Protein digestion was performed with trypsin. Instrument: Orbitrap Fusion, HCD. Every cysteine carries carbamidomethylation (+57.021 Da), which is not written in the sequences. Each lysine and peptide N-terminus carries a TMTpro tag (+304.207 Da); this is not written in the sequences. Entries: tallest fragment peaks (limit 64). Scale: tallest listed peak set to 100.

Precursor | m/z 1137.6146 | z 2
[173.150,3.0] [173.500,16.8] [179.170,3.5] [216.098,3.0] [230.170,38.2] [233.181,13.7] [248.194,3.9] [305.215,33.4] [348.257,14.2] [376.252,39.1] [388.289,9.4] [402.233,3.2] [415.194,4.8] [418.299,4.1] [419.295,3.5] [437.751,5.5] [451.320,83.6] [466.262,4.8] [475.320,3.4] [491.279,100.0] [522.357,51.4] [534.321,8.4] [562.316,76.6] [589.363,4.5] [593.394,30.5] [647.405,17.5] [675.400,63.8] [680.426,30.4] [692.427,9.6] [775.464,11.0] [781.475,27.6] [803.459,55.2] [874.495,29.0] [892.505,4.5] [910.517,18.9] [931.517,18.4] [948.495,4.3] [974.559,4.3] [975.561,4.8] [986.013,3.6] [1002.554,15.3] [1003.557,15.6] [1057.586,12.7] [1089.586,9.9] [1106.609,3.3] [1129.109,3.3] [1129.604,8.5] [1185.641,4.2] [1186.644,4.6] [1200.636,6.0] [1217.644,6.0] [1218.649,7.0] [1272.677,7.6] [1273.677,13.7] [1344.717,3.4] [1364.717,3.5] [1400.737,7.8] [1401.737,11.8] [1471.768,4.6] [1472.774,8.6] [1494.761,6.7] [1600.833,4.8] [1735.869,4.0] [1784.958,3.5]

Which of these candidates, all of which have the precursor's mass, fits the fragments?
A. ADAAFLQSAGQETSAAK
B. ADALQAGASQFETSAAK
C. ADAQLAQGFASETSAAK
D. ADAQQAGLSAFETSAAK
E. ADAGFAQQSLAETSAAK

(B)

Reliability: 99%
Peak annotations: 216.098 [int SQ], 305.215 [whole tag], 348.257 [a1+], 376.252 [b1+], 451.320 [y1+], 491.279 [b2+], 522.357 [y2+], 534.321 [a3+], 562.316 [b3+], 593.394 [y3+], 647.405 [a4+], 675.400 [b4+], 680.426 [y4+], 775.464 [a5+], 781.475 [y5+], 803.459 [b5+], 874.495 [b6+], 892.505 [y6-H2O+], 910.517 [y6+], 931.517 [b7+], 974.559 [a8+], 975.561 [a8+ M+1], 1002.554 [b8+], 1003.557 [b8+ M+1], 1057.586 [y7+], 1089.586 [b9+], 1129.109 [parent-NH3++], 1129.604 [parent-NH3++ M+1], 1185.641 [y8+], 1186.644 [y8+ M+1], 1217.644 [b10+], 1218.649 [b10+ M+1], 1272.677 [y9+], 1364.717 [b11+], 1400.737 [y11+], 1401.737 [y11+ M+1], 1471.768 [y12+]